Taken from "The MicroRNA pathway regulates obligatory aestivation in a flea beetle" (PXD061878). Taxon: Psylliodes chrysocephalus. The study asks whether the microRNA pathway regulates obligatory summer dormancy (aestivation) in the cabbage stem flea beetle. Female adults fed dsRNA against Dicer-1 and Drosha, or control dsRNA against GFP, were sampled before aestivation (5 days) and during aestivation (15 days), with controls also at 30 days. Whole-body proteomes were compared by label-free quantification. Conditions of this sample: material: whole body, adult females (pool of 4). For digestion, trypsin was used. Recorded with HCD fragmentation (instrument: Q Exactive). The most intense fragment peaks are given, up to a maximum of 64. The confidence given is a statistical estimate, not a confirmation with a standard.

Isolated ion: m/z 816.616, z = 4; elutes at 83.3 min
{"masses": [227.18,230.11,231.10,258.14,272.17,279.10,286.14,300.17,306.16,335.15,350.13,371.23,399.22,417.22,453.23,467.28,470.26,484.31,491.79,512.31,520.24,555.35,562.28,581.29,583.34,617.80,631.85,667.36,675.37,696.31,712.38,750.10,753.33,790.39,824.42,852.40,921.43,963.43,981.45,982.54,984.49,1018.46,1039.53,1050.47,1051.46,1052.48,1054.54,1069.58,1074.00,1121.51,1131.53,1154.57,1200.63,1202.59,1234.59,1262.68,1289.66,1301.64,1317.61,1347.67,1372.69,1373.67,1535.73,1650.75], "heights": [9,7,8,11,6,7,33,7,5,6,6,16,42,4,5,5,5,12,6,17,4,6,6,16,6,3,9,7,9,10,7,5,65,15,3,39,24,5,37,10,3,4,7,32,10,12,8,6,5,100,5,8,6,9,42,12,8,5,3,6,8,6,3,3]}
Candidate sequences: {"GLYDAILHVGDFAYDMDSNNAEVGDQFMR": "almost certain, 98%"}
PTMs: none
Chemical formula: C142H207N37O48S2
Calculated monoisotopic mass: 3262.4336 Da
Matched intensity: 34%
Species: Psylliodes chrysocephalus
Measured neutral mass: 3262.435 Da
What each peak is:
286.14 → internal EVG
306.16 → y2
350.13 → internal YDA
453.23 → y3
520.24 → b5
581.29 → y4
696.31 → y5
753.33 → y6
852.40 → y7
963.43 → y8-H2O
981.45 → y8
982.54 → b9
1052.48 → y9
1154.57 → b11
1301.64 → b12
1372.69 → b13
1535.73 → b14
1650.75 → b15